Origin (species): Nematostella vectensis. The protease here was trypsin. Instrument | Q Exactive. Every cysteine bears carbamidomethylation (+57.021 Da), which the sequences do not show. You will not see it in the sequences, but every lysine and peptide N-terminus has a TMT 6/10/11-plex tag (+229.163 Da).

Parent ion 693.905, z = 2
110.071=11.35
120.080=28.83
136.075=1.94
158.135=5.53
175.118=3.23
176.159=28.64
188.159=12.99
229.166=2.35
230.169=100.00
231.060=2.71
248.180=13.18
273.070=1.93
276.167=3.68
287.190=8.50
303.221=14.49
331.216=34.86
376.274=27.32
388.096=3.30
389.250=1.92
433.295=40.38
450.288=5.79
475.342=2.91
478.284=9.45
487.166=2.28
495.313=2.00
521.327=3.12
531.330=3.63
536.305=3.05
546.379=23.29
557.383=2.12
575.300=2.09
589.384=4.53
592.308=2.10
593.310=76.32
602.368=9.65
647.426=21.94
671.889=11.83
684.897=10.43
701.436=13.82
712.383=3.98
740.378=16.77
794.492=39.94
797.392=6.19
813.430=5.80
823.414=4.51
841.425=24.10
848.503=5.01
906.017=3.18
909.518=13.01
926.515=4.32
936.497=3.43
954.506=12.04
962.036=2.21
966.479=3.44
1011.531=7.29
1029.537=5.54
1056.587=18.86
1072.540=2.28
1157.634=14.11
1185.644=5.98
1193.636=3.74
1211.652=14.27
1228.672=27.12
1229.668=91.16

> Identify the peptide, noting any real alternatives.
1. TFDFTLGK	high

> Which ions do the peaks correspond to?
y1: 376.274
y2: 433.295
y3: 546.379
y4: 647.426
y5: 794.492
y6: 909.518
y7: 1056.587
b1: 331.216
b2: 478.284
b3: 593.310
b4: 740.378
b5: 841.425
b6: 954.506
b7: 1011.531
b3-H2O: 575.300
b5-H2O: 823.414
b6-H2O: 936.497
a1: 303.221
a2: 450.288
a4: 712.383
a5: 813.430
a6: 926.515
precursor-H2O²⁺: 684.897
immonium F: 120.080
cleaved tag: 230.169

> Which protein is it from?
peptidylprolyl isomerase (NEMVEDRAFT_v1g236459, A7RLX5), residues 71 to 78.

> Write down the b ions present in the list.
b1, b2, b3, b4, b5, b6 and b7.

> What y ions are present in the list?
y1, y2, y3, y4, y5, y6 and y7.